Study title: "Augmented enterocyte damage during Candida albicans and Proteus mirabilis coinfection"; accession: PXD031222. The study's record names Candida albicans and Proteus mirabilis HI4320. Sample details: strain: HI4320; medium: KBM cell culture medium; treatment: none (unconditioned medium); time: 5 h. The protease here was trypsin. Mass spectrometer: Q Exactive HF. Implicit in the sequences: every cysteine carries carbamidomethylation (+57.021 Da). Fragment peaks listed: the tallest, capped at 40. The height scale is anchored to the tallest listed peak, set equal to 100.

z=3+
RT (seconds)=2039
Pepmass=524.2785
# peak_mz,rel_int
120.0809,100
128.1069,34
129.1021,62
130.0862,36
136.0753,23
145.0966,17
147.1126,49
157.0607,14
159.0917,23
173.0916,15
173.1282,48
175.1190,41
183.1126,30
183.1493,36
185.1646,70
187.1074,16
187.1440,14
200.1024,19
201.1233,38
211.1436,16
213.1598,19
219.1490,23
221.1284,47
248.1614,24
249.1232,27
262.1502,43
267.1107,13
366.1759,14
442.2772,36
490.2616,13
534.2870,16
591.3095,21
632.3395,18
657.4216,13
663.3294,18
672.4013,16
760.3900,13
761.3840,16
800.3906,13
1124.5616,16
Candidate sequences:
* VTFVPINHESQATK (confidence 99%)
Elemental formula: C70H111N19O22; Mass error: -0.9 ppm; Share of listed intensity explained: 40%; Backbone bonds with an ion: 7 of 13; Protein match: Periplasmic murein peptide-binding protein (mppA, B4EWJ7); Protein positions: 244-257; Taxon: Proteus mirabilis; Residues the ladder does not order: V1-T2, F3-N7, Q11-A12
Ion assignments: y1 at 147.1126, y2 at 248.1614, y5 at 534.2870, y6 at 663.3294, y7 at 800.3906, b2 at 201.1233, b10 at 1124.5616, y1-H2O at 129.1021, y1-NH3 at 130.0862, b2-H2O at 183.1126, a2 at 173.1282, immonium F at 120.0809